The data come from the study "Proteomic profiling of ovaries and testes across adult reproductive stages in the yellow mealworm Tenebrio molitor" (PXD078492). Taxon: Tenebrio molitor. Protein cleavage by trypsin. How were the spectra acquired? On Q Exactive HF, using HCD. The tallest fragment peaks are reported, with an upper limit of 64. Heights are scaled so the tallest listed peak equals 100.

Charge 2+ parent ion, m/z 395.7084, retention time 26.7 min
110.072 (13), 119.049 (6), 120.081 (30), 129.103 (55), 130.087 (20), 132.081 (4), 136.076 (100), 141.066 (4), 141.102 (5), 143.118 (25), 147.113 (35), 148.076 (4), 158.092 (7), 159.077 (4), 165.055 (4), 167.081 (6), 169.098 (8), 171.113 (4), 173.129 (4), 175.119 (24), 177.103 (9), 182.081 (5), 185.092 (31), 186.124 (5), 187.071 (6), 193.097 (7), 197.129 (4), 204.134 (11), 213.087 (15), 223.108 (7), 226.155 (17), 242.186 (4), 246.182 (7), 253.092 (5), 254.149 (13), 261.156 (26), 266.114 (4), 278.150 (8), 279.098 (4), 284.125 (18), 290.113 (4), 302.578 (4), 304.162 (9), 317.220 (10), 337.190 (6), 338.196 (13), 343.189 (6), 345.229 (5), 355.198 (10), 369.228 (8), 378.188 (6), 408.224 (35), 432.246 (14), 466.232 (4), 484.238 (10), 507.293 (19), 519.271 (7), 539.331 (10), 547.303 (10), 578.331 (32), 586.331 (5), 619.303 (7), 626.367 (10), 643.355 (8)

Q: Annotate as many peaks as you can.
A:
- 129.103: y1-H2O
- 408.224: y4
- 147.113: y1
- 578.331: y6
- 185.092: a2
- 120.081: immonium F
- 261.156: y3
- 130.087: y1-NH3
- 507.293: y5
- 284.125: b3
- 213.087: b2
- 338.196: y7++
- 254.149: y5++
- 204.134: y2
- 186.124: y2-H2O
- 266.114: b3-H2O

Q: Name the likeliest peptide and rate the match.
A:
* DPAVFGGK (0.99)

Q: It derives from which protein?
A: Attacin C-terminal domain-containing protein (GEV33_015175, A0A8J6H4K0), residues 84 to 91; the same sequence is also encoded elsewhere (other genes: 2).

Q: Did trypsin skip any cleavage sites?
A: No.

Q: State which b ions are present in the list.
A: b2 and b3.